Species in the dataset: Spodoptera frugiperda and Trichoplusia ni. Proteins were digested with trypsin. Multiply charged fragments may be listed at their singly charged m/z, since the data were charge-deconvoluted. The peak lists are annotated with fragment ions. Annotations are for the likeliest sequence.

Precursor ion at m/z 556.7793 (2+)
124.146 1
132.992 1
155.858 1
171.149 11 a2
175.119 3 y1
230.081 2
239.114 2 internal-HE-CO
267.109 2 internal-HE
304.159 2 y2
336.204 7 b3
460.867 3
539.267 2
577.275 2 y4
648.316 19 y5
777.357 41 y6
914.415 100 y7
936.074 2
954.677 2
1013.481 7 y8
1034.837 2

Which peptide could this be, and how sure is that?
VVHEAC(+57.02)IER - secure, 99%